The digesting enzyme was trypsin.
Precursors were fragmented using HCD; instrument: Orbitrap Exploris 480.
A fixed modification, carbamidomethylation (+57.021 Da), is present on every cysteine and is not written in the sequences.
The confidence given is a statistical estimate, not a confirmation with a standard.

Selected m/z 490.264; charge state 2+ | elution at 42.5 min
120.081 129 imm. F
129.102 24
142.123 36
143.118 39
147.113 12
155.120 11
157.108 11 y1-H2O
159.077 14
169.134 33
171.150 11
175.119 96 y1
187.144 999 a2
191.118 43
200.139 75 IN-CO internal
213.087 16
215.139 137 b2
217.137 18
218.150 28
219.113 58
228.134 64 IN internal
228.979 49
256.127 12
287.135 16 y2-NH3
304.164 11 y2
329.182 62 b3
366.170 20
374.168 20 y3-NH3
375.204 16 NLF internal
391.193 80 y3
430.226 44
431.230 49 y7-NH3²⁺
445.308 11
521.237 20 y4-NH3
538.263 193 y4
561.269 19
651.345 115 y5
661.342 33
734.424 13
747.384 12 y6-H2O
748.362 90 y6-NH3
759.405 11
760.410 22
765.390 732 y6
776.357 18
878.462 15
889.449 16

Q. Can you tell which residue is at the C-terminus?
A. R, arginine.

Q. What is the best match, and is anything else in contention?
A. {"TINLFSER": "99%"}

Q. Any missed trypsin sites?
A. No missed sites.

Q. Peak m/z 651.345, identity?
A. m/z 651.345 corresponds to y5, i.e. the last 5 residues (LFSER), charge 1+.

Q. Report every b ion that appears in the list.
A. b2 and b3.

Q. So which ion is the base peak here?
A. The signal at m/z 187.144 is annotated a2: the first 2 residues (TI), charge 1+, minus CO.